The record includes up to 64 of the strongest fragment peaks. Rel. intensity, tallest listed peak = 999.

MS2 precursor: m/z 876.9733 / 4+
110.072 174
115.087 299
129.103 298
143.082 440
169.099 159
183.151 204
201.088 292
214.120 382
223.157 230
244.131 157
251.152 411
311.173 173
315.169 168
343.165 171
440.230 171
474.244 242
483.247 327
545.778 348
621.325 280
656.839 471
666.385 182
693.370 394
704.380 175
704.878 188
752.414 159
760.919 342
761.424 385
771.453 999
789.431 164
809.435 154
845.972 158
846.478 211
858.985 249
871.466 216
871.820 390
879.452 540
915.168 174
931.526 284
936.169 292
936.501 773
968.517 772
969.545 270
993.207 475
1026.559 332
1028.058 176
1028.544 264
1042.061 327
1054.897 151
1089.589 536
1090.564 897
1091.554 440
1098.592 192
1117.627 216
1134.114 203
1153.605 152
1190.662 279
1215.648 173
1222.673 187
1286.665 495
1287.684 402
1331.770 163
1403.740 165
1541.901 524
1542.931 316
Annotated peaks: 110.072 H immonium; 115.087 a2; 129.103 y1-H2O; 143.082 b2; 214.120 b3; 244.131 y3-NH3; 315.169 a4; 343.165 b4; 545.778 y10 2+; 936.169 y26 3+; 936.501 y26 3+ 13C; 1028.058 y20 2+; 1054.897 y30 3+; 1090.564 y10; 1222.673 y12-CH4SO; 1286.665 y12; 1403.740 y26 2+
What it could be: {"AAAESVGLPLYQHLGGVNAKELPVPM[Oxidation]MNILNGGK": "very weak, 35%", "AAAESVGLPLYQHLGGVNAKELPVPMM[Oxidation]NILNGGK": "very weak, 25%"}
These differ only in where the modification sits.
Precursor neutral mass: 3503.864 Da
Apparently also in the isolation window: HLSNGLAWPIPITLSVSKEQAAGLK, charge 3, m/z 877.50; its peaks: 251.152 b2; 693.370 b7; 879.452 b8; 931.526 y9; 1089.589 b10; 1117.627 y11; 1541.901 y15

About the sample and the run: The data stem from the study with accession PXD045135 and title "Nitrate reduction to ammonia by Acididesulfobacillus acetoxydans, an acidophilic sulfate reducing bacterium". The sample was sourced from Acididesulfobacillus acetoxydans. Experimental condition: strain: DSM 29876; material: cells; medium: anoxic basal medium with glycerol and yeast extract; time: mid-exponential phase; treatment: sulfate as electron acceptor (20 mM sulfate). Enzyme: trypsin. Measured on Orbitrap Exploris 480 (HCD).